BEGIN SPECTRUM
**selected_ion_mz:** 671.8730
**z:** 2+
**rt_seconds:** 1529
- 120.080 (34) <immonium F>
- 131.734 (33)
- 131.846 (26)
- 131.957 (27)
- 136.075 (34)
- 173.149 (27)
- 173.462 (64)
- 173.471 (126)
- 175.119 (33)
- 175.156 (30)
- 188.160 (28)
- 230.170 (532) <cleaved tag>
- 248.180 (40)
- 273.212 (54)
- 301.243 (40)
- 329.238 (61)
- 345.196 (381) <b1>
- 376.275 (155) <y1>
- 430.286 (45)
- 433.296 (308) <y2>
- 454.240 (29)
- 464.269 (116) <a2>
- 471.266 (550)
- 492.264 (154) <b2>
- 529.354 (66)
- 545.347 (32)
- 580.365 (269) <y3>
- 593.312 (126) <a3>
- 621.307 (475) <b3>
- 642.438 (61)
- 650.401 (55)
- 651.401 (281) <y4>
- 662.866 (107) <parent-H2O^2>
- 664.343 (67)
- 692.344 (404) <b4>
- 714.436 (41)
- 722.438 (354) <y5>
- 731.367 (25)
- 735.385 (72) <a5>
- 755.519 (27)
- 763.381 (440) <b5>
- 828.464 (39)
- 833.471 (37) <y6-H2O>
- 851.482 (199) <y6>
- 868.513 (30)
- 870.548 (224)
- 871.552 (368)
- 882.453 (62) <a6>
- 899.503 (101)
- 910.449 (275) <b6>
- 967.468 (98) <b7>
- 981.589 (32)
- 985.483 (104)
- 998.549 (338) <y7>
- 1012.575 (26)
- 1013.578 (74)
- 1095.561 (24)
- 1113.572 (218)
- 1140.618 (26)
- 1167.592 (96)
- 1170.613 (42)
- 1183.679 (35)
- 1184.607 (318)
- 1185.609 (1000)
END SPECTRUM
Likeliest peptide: [TMT6plex]-DFEAAFGK[TMT6plex]
How sure: 0.99
Not ruled out: nothing close
Modified residues: a TMT 6/10/11-plex tag on the N-terminus and a TMT 6/10/11-plex tag on K8 | Molecular formula: C57[13C]8H97N11[15N]2O17 | Calculated mass: 1341.7334 Da | Precursor error: -1.5 ppm | Matched intensity: 54% | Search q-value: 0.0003 | From protein: Mitochondrial carrier protein (CTHT_0007260, G0RYM9) | Measured neutral mass: 1341.731 Da | Order not fixed by the main ion series: none

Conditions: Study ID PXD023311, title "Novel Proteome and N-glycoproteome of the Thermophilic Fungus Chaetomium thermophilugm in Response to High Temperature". Sampled organism(s): Thermochaetoides thermophila. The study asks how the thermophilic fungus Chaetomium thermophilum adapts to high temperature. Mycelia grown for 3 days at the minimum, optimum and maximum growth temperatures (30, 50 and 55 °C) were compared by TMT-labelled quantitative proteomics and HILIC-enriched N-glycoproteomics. Recorded for this sample: strain: CGMCC 3.17990; material: mycelium; medium: CCM medium; time: 3 days growth; temperature: 30, 50 and 55 °C mixed in one TMT set; fraction: 1. The digestion used trypsin. How were the spectra acquired? On Q Exactive Plus, using HCD.